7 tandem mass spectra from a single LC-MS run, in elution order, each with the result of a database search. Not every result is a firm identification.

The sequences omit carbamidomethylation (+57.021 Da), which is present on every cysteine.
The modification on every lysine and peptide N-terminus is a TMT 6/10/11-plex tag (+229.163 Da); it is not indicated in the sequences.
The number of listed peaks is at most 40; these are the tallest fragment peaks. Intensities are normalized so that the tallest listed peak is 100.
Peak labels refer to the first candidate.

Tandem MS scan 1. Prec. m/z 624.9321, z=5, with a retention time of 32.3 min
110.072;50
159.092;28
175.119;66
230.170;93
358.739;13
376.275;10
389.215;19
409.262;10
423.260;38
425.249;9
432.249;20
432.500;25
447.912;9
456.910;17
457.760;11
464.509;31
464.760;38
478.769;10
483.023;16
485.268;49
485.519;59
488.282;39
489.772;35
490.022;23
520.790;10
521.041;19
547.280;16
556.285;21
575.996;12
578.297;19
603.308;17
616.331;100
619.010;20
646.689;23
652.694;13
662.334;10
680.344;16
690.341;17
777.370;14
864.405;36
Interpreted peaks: y1 +R (175.119), y3 +VD (389.215), y4 +V (488.282), y5 +D (603.308), y6 +S (690.341), y7 +S (777.370), y8 +S (864.405), b2^2 +KE (358.739), b3^2 +E (423.260), b7^2 (616.331), b8^3 +H (456.910), b9^3 +K (575.996), b10^3 +E (619.010), b11^3 +T (652.694), imm H (110.072), imm W (159.092), tag ion (230.170)
Suggested sequence: KEEPSSDHKETWLSSSDVVDR at M+2
Posterior probability: 0.99

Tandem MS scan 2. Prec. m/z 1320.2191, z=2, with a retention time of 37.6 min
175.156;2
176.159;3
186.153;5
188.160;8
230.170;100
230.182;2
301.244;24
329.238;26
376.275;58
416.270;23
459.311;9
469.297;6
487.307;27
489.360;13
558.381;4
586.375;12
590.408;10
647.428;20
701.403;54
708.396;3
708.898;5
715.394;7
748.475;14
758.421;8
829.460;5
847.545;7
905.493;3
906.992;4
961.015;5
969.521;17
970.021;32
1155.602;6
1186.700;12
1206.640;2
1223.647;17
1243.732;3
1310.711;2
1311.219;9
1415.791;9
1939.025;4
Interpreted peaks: y1 +K (376.275), y2 +I (489.360), y3 +T (590.408), y4 +G (647.428), y5 +T (748.475), y6 +V (847.545), y9 +SCE (1223.647), y13^2 (905.493), y15^2 +GA (969.521), y19^2 (1155.602), b1 +V (329.238), b2 +S (416.270), b3 +A (487.307), b4 +V (586.375), b5 +N[+0.9840] (701.403), b6 +G (758.421), b7 +A (829.460), b9 +GK (1243.732), b11 +GD (1415.791), b11^2 (708.396), y15-17^2 (961.015), b3-18 (469.297), a1 (301.244), a3 (459.311), a4 (558.381), precursor-18^2 (1310.711), tag ion (230.170), b11^2+i (708.898), y15^2+i (970.021), precursor-18^2+i (1311.219)
Suggested sequence: VSAVN[+0.9840]GAGKGDSCEVTGTIK at M+1
Posterior probability: 0.90

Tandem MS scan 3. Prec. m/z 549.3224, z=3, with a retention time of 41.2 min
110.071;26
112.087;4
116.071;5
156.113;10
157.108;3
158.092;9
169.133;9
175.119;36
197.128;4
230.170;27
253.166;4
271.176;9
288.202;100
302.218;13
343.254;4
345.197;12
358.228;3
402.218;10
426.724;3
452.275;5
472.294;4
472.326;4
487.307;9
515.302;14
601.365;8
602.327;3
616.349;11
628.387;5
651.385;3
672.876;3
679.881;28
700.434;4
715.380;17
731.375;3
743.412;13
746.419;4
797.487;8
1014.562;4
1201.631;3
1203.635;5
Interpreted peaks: y1 +R (175.119), y2 +L (288.202), y5^2 +KE[+14.0157]D (452.275), y9^2 (651.385), b1 +D (345.197), b2 +G (402.218), b3 +I (515.302), b4 +I (628.387), b5 +D (743.412), b8^2 +KE[+14.0157]D (679.881), y1-18 (157.108), y1-17 (158.092), y2-17 (271.176), a3 (487.307), internal DKE[+14.0157] (616.349), internal DKE[+14.0157]D (731.375), imm R-17 (112.087), tag ion (230.170)
Suggested sequence: DGIIDKE[+14.0157]DLR
Posterior probability: 0.70
Could also be: DGIIDKED[+14.0157]LR (confidence 0.15)

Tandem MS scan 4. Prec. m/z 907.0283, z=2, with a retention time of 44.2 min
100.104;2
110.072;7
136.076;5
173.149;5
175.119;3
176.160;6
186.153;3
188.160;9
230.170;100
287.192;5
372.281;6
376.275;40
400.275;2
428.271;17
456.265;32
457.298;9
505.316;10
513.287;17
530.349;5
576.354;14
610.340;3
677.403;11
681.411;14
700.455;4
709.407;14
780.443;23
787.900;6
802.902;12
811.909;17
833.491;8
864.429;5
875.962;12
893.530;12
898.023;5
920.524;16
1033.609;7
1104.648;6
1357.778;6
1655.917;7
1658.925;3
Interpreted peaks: y1 +K (376.275), y2 +E (505.316), y3 +A (576.354), y4 +T (677.403), y6 +GV (833.491), y7 +S (920.524), y8 +I (1033.609), y9 +A (1104.648), y12 +GPV (1357.778), b2 +PE (456.265), b3 +G (513.287), b4 +P (610.340), b5 +V (709.407), b6 +A (780.443), b7 +I (893.530), a2 (428.271), a5 (681.411), precursor-18^2 (898.023), tag ion (230.170)
Suggested sequence: PEGPVAISGVTAEK
Posterior probability: 0.99

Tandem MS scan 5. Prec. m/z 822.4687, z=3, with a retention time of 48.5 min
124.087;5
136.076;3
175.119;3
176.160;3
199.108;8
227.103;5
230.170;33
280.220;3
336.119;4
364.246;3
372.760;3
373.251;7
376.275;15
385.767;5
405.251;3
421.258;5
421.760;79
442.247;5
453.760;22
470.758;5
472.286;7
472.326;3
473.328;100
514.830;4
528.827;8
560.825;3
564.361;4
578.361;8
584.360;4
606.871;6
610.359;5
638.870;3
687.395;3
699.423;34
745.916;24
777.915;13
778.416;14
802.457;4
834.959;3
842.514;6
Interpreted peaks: y1 +K (376.275), y2 +P (473.328), y4 +PE (699.423), b4^2 (453.760), b6^2 +TL (560.825), b7^2 +V (610.359), b8^2 +G (638.870), b10^2 +YD (777.915), y3-18 (584.360), b4-64 (842.514), internal PE-28 (199.108), internal PE (227.103), internal GYD (336.119), imm Y (136.076), tag ion (230.170), b10^2+i (778.416)
Suggested sequence: KGM[+15.9949]N[+0.9840]TLVGYDLVPEPK
Posterior probability: 0.98

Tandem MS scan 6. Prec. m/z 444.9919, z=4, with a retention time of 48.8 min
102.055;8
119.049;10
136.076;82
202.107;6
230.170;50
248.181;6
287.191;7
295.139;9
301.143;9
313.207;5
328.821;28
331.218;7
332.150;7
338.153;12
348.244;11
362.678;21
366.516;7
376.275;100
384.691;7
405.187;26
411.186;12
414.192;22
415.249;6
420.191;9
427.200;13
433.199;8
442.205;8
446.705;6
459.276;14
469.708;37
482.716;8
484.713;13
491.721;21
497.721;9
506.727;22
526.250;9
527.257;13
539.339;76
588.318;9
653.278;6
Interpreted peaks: y1 +K (376.275), y2 +Y (539.339), b1 +T (331.218), b2 +Q (459.276), b3 +E (588.318), imm E (102.055), imm Y (136.076), tag ion (230.170)
Suggested sequence: TQEAVSELIYK with a calcium ion in place of two protons (+37.947 Da); the site is not settled
Posterior probability: 0.90

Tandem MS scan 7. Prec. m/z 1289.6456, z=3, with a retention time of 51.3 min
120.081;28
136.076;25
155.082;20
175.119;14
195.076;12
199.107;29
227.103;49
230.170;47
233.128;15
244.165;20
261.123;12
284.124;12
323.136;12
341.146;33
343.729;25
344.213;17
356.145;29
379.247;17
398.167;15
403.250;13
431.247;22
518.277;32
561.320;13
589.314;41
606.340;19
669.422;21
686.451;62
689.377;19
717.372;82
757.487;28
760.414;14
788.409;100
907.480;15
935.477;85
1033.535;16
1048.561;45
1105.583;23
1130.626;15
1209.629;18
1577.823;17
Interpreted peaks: y1 +R (175.119), y4 +PGK (686.451), y4^2 (343.729), y5 +A (757.487), y5^2 (379.247), y8 +NCV (1130.626), y16^2 (1033.535), b1 +N (344.213), b2 +S (431.247), b3 +S (518.277), b4 +A (589.314), b5 +Q (717.372), b6 +A (788.409), b7 +F (935.477), b8 +L (1048.561), b9 +G (1105.583), y4-17 (669.422), a2 (403.250), a4 (561.320), a5 (689.377), a6 (760.414), a7 (907.480), internal GP (155.082), internal PE-28 (199.107), internal PE (227.103), internal PY-28 (233.128), internal PY (261.123), internal GPE (284.124), internal PEN-18 (323.136), internal PEN (341.146), internal PEE (356.145), internal GPEN (398.167), imm F (120.081), imm Y (136.076), tag ion (230.170)
Suggested sequence: NSSAQAFLGPENPEEPYLDGINYNCVAPGKR at M+1
Posterior probability: 0.98

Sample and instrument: organism=Mus musculus. Conditions of this sample: strain: C57BL/6 background; material: tibialis anterior muscle; health: mixed: healthy and Duchenne muscular dystrophy models; multiplexed genotypes: wild type, mdx, mdx52 (3 mice each); fraction: IEF fraction 50. Protease: trypsin. The instrument in this experiment was Q Exactive; ions were fragmented by HCD.